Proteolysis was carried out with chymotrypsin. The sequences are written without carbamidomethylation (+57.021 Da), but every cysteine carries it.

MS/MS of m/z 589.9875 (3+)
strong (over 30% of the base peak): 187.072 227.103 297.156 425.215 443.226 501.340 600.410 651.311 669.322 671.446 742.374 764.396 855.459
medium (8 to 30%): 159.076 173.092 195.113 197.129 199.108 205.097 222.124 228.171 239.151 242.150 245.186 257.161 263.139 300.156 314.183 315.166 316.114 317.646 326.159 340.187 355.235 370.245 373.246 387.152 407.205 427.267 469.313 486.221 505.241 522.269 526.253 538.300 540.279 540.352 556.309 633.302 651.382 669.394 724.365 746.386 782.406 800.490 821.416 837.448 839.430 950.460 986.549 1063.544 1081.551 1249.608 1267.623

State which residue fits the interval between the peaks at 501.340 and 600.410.
The gap is 99.070, which matches valine (V), residue mass 99.068.

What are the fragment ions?
y2 +LL = 245.186, y3 +Q = 373.246, y4 +K = 501.340, y5 +V = 600.410, y6 +A = 671.446, y7 +E = 800.490, y9 +GE = 986.549, b2 +EG = 187.072, b3 +K = 315.166, b4 +Q = 443.226, b5 +P = 540.279, b6 +E = 669.322, b7 +I = 782.406, b8 +G = 839.430, b12 = 1267.623, y3-H2O = 355.235, b3-H2O = 297.156, b4-H2O = 425.215, b5-H2O = 522.269, b6-H2O = 651.311, b6-H2O++ = 326.159, b7-H2O = 764.396, b8-H2O = 821.416, b9-H2O = 950.460, b12-H2O = 1249.608, a2 = 159.076, internal PE-CO = 199.108, internal PE = 227.103, internal VK = 228.171, internal QL = 242.150, internal KQ = 257.161, internal EIG = 300.156, internal GKQ = 314.183, internal GEE = 316.114, internal PEI = 340.187, internal KQL = 370.245, internal GEEA = 387.152, internal AVKQ = 427.267, internal VKQL = 469.313, internal PEIGE = 526.253

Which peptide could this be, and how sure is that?
EGKQPEIGEEAVKQLL - very strong, 99%

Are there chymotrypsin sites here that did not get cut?
1 in total, after L15.

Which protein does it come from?
Elongation factor Tu, mitochondrial (tufm-1, G5ECM6), residues 220 to 235; number of other genes with the same peptide: 1.

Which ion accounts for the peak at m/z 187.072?
m/z 187.072 is assigned as b2, that is, the first 2 residues (EG), charge 1+.